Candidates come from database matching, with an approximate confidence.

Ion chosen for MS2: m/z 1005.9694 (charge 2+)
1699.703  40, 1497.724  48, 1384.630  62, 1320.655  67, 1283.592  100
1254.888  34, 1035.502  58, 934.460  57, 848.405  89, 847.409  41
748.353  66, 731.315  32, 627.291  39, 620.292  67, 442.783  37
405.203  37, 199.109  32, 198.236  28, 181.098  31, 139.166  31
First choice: GEEPTLTTM(+15.99)TSVQTNEEK (confidence 99%)
Error: +7.1 ppm
Bond coverage: 10 of 17
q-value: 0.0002
Source protein: Protein MSS18 (MSS18, P08593)
Location: 96-113
Stretches of unproven order: G1-E3, P4-T5, T8-M9, T14-N15, E16-K18
Annotated peaks: 181.098 [internal-PT-H2O]; 199.109 [internal-PT]; 405.203 [y3]; 620.292 [y5]; 627.291 [b6]; 731.315 [y6-NH3]; 748.353 [y6]; 847.409 [y7]; 848.405 [y15++]; 934.460 [y8]; 1035.502 [y9]; 1283.592 [y11]; 1384.630 [y12]; 1497.724 [y13]

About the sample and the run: The sample under study is from Saccharomyces cerevisiae. Recorded for this sample: material: mitochondria; genotype: fmp40 deletion; method: Orbitrap Exploris 480, DDA positive mode. The digest was prepared with trypsin. Fragment ions were generated by HCD.